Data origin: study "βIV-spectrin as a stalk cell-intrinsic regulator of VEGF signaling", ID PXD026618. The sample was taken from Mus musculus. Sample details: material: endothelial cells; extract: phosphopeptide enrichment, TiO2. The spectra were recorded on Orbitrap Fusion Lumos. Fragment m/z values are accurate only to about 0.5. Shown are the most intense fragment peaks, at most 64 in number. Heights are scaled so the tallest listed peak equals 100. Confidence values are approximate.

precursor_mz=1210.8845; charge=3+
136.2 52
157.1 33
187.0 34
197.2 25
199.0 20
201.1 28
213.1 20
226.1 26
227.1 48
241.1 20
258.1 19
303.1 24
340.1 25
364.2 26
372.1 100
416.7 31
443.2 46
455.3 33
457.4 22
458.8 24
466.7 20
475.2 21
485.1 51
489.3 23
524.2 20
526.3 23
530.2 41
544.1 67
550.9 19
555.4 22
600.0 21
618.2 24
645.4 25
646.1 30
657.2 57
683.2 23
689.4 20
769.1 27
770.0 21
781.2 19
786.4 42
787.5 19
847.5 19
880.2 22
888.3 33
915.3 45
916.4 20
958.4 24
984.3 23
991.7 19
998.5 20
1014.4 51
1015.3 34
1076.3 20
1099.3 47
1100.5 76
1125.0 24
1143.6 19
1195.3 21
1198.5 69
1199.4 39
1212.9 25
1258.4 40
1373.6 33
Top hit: DYRPIPELDVYEAEGLALDDEDVEELTAS[+79.9663]QR
Estimated probability: 70%
Other candidates: DYRPIPELDVYEAEGLALDDEDVEELT[+79.9663]ASQR [30%]
From protein: DNA replication licensing factor MCM2 (Mcm2, P97310); Species: Mus musculus; Precursor neutral mass: 3629.632 Da
Peak labels for the first candidate: 136.2 = imm Y | 157.1 = y1-H2O | 303.1 = y2 | 372.1 = y3-H3PO4 or b6²⁺ | 443.2 = y4-H3PO4 or y7²⁺ | 524.2 = y4-NH3 | 600.0 = b10²⁺ | 645.4 = b5 | 657.2 = y6-H3PO4 | 786.4 = y7-H3PO4 | 787.5 = y7-H3PO4+i | 915.3 = y8-H3PO4 | 916.4 = y8-H3PO4+i | 1099.3 = b9 | 1198.5 = b10 | 1199.4 = b10+i | 1258.4 = y11-H3PO4 | 1373.6 = y12-H3PO4